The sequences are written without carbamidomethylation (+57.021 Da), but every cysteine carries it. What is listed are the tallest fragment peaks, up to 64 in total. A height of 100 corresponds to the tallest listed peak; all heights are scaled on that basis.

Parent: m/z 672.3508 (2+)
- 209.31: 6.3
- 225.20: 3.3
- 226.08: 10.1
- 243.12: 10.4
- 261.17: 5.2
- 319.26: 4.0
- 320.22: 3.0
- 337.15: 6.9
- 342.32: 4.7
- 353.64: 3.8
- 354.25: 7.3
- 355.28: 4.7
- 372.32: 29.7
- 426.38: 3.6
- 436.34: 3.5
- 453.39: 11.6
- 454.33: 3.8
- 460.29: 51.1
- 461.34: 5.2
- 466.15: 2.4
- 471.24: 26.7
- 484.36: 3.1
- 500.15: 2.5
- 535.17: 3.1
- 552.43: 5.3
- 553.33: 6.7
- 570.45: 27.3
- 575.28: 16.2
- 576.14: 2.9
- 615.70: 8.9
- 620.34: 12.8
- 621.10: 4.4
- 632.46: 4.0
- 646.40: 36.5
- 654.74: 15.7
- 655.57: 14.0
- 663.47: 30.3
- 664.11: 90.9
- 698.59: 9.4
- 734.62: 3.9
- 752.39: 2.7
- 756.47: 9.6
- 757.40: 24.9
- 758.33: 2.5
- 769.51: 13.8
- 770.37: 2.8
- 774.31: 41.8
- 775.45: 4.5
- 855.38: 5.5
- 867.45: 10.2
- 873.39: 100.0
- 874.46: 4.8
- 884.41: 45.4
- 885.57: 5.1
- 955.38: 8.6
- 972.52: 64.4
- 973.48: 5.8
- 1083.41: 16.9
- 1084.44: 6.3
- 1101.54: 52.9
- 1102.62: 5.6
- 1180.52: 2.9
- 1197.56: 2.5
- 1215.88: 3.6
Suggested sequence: NKEVVQADAQNK
Probability: 0.99
Alternative assignments: none
Theoretical neutral mass: 1342.6841 Da; Error: +2.2 ppm; Share of listed intensity explained: 78%; Bonds covered: 11 of 11; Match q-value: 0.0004; Measured neutral mass: 1342.687 Da; Stretches of unproven order: none
What each peak is: 873.39 -> y(8) | 972.52 -> y(9) | 1101.54 -> y(10) | 460.29 -> y(4) | 884.41 -> b(8) | 774.31 -> y(7) | 646.40 -> y(6) | 663.47 -> p-H2O++ | 372.32 -> b(3) | 570.45 -> b(5) | 471.24 -> b(4) | 757.40 -> y(7)-NH3 | 1083.41 -> b(10) | 575.28 -> y(5) | 769.51 -> b(7) | 453.39 -> b(4)-H2O | 243.12 -> b(2) | 867.45 -> b(8)-NH3 | 226.08 -> b(2)-NH3 | 756.47 -> y(7)-H2O | 698.59 -> b(6) | 615.70 -> y(11)++ | 955.38 -> b(9) | 354.25 -> b(3)-H2O | 553.33 -> b(5)-NH3 | 973.48 -> y(9) M+1 | 1102.62 -> y(10) M+1 | 855.38 -> y(8)-H2O | 552.43 -> b(5)-H2O | 461.34 -> y(4) M+1 | 261.17 -> y(2) | 885.57 -> b(8) M+1 | 874.46 -> y(8) M+1 | 775.45 -> y(7) M+1 | 225.20 -> b(2)-H2O | 1180.52 -> b(11)-NH3 | 576.14 -> y(5) M+1 | 770.37 -> b(7) M+1 | 752.39 -> b(7)-NH3 | 758.33 -> y(7)-NH3 M+1 | 1197.56 -> b(11)

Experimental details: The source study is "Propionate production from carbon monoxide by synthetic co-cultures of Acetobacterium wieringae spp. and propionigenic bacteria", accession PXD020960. Species listed for the study: Acetobacterium wieringae and Anaerotignum neopropionicum DSM 3847. The sample: strain: Acetobacterium wieringae strain JM + Anaerotignum neopropionicum DSM 3847; material: cell pellet; treatment: carbon monoxide with 20 mM acetate; medium: basal medium with 1 mM formate, 0.1 g/L yeast extract, 20 mM acetate, CO/N2/CO2 (50:30:20) headspace; time: day 4; extract: SDS lysate, in-gel trypsin digest; fraction: gel slice 1. Enzyme: trypsin. Instrument used: LTQ Orbitrap. Fragmentation used: CID. Fragment m/z values are accurate only to about 0.5.